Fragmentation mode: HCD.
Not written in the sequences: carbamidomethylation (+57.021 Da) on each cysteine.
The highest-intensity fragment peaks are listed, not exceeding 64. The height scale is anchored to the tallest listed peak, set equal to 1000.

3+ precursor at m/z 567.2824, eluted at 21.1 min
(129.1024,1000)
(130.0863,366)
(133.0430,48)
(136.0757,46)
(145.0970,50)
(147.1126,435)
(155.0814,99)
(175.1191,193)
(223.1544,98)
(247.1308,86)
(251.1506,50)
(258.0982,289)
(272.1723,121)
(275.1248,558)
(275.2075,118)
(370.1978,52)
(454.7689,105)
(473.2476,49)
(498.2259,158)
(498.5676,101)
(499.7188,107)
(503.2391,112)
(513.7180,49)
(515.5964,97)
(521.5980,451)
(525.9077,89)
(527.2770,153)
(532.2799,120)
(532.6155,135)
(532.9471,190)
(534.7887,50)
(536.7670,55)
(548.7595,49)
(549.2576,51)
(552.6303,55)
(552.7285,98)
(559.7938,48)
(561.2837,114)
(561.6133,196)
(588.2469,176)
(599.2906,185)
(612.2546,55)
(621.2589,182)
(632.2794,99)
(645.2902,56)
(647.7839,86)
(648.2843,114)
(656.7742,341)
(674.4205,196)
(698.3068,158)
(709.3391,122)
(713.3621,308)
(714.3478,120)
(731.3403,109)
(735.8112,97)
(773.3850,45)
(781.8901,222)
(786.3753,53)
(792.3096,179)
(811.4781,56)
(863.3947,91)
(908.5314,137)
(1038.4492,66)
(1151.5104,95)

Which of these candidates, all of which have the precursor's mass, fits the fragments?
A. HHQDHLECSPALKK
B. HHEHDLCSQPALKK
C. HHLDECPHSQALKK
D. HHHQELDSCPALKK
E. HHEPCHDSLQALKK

Selected: C, HHLDECPHSQALKK.

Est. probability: 0.99
Annotated peaks: 147.1126 -> y1, 275.2075 -> y2, 674.4205 -> y6, 811.4781 -> y7, 908.5314 -> y8, 454.7689 -> y8++, 534.7887 -> y9++, 713.3621 -> y12++, 781.8901 -> y13++, 521.5980 -> y13+++, 275.1248 -> b2, 503.2391 -> b4, 632.2794 -> b5, 792.3096 -> b6, 513.7180 -> b8++, 621.2589 -> b10++, 656.7742 -> b11++, 129.1024 -> y1-H2O, 130.0863 -> y1-NH3, 773.3850 -> y13-NH3++, 370.1978 -> b3-H2O, 612.2546 -> b10-H2O++, 247.1308 -> a2, 561.2837 -> parent-H2O+++, 223.1544 -> int HL-CO, 251.1506 -> int HL, 133.0430 -> immonium C(cam), 561.6133 -> parent-H2O+++ isotope